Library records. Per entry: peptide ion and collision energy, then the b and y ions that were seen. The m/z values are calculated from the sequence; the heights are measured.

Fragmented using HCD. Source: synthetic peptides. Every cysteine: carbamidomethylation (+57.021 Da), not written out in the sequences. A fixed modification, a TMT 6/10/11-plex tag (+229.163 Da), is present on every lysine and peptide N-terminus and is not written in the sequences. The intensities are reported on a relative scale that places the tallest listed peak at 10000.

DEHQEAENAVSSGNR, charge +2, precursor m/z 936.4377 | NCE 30
[
#1 175.119: I = 2241 <y1>
#2 345.197: I = 7759 <b1>
#3 433.215: I = 2585 <y4>
#4 474.240: I = 10000 <b2>
#5 520.247: I = 5171 <y5>
#6 591.765: I = 2413 <b8²⁺>
#7 611.299: I = 5688 <b3>
#8 627.283: I = 4138 <b9²⁺>
#9 699.821: I = 3276 <y13²⁺>
#10 739.357: I = 2932 <b4>
#11 804.396: I = 4656 <y8>
#12 868.400: I = 5518 <b5>
#13 933.438: I = 2932 <y9>
#14 939.437: I = 3621 <b6>
#15 1004.476: I = 4656 <y10>
#16 1068.479: I = 3794 <b7>
#17 1133.518: I = 3103 <y11>
#18 1253.560: I = 2759 <b9>
#19 1261.577: I = 4138 <y12>
#20 1352.628: I = 5347 <b10>
#21 1398.636: I = 4312 <y13>
]

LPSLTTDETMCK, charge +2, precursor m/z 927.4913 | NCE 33
[
#1 343.254: I = 10000 <b1>
#2 376.276: I = 6499 <y1>
#3 527.339: I = 600 <b3>
#4 536.306: I = 1500 <y2>
#5 640.423: I = 700 <b4>
#6 667.347: I = 1000 <y3>
#7 741.471: I = 400 <b5>
#8 756.368: I = 1700 <y11²⁺>
#9 768.395: I = 1300 <y4>
#10 897.437: I = 2000 <y5>
#11 957.545: I = 900 <b7>
#12 1012.464: I = 600 <y6>
#13 1086.588: I = 300 <b8>
#14 1113.512: I = 700 <y7>
#15 1187.636: I = 400 <b9>
#16 1214.559: I = 1300 <y8>
#17 1414.676: I = 500 <y10>
#18 1478.707: I = 400 <b11>
#19 1511.728: I = 4900 <y11>
]

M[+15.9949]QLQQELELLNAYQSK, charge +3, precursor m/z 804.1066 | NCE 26
[
#1 376.276: I = 4782 <y1>
#2 377.718: I = 435 <y4²⁺>
#3 463.308: I = 6959 <y2>
#4 470.258: I = 652 <y6²⁺>
#5 591.366: I = 6741 <y3>
#6 618.348: I = 1304 <b3>
#7 746.407: I = 2609 <b4>
#8 754.430: I = 10000 <y4>
#9 825.467: I = 5000 <y5>
#10 874.465: I = 1522 <b5>
#11 939.510: I = 9565 <y6>
#12 1003.508: I = 3915 <b6>
#13 1052.594: I = 2391 <y7>
#14 1116.592: I = 1087 <b7>
#15 1165.678: I = 435 <y8>
#16 1245.635: I = 3479 <b8>
#17 1358.719: I = 1957 <b9>
#18 1471.803: I = 1304 <b10>
]

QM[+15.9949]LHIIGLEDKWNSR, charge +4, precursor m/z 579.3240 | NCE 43
[
#1 175.119: I = 3601 <y1>
#2 262.151: I = 1100 <y2>
#3 358.229: I = 10000 <b1>
#4 376.194: I = 800 <y3>
#5 378.207: I = 7300 <b4²⁺>
#6 434.749: I = 600 <b5²⁺>
#7 460.269: I = 8301 <y5²⁺>
#8 505.264: I = 7002 <b2>
#9 517.783: I = 1500 <y6²⁺>
#10 519.802: I = 200 <b7²⁺>
#11 562.273: I = 900 <y4>
#12 582.304: I = 700 <y7²⁺>
#13 618.348: I = 5498 <b3>
#14 638.846: I = 700 <y8²⁺>
#15 667.357: I = 6001 <y9²⁺>
#16 723.899: I = 6001 <y10²⁺>
#17 755.407: I = 1000 <b4>
#18 780.441: I = 2000 <y11²⁺>
#19 848.970: I = 100 <y12²⁺>
#20 919.531: I = 400 <y5>
#21 1034.558: I = 200 <y6>
#22 1163.601: I = 200 <y7>
#23 1333.706: I = 300 <y9>
]